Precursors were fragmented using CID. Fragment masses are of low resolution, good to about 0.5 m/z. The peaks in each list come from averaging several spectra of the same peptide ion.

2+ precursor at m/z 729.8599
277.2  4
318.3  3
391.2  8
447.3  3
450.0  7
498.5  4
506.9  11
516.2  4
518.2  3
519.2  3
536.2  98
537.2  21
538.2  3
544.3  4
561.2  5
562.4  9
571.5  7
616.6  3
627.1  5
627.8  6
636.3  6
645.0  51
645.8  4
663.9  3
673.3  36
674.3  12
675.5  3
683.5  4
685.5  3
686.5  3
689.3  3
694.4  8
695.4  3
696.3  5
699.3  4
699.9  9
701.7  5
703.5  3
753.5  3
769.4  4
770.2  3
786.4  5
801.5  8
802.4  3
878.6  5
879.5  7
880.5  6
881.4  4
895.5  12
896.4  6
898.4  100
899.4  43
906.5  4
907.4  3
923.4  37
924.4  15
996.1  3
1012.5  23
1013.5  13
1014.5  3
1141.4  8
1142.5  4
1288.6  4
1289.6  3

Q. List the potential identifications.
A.
* AVFENPQHPYTR	very strong, 99%

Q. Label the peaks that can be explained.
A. {"536.2": "y4", "673.3": "y5 +H", "801.5": "y6 +Q", "898.4": "y7 +P", "1012.5": "y8 +N", "506.9": "y8++", "1288.6": "y10 +FE", "645.0": "y10++", "694.4": "y11++ +V", "447.3": "b4", "561.2": "b5 +N", "786.4": "b7 +PQ", "923.4": "b8 +H", "518.2": "y4-H2O", "562.4": "y9-H2O++", "544.3": "b5-NH3", "769.4": "b7-NH3", "895.5": "a8", "537.2": "y4 M+1", "674.3": "y5 M+1", "802.4": "y6 M+1", "899.4": "y7 M+1", "924.4": "b8 M+1", "1013.5": "y8 M+1", "1289.6": "y10 M+1"}